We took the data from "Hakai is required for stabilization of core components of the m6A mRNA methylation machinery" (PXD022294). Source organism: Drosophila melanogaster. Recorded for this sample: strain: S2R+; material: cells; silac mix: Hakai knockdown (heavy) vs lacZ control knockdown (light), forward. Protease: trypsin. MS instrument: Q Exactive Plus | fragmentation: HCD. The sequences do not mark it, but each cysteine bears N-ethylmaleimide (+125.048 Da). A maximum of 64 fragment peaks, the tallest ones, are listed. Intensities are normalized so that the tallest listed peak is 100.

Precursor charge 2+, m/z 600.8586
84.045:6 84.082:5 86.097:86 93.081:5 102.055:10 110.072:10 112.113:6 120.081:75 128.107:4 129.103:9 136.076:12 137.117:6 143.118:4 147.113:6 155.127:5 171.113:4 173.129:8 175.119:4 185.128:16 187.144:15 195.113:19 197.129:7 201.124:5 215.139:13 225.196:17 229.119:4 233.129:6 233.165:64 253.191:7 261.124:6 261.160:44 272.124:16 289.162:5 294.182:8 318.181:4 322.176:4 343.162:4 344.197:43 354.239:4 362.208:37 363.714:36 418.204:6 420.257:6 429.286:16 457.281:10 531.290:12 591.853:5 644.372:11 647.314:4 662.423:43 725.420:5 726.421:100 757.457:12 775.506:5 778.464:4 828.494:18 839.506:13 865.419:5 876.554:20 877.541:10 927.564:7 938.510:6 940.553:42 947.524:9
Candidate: FLTLPAM(+15.99)ILR(+10.01)
Estimated confidence: 0.50
Next best: anything else 0.50
Measured neutral mass: 1199.703 Da
Ion assignments: Imm-L/I = 86.097, Imm-F = 120.081, y1 = 185.128, internal LT-CO = 187.144, internal LT-H2O = 197.129, internal LT = 215.139, a2 = 233.165, b2 = 261.160, b3-H2O = 344.197, b3 = 362.208, y6++ = 363.714, y7++ = 420.257, b4-H2O = 457.281, prec-H2O++ = 591.853, y6-CH4SO = 662.423, y6 = 726.421, y7-CH4SO = 775.506, y7 = 839.506, y8-CH4SO = 876.554, y8 = 940.553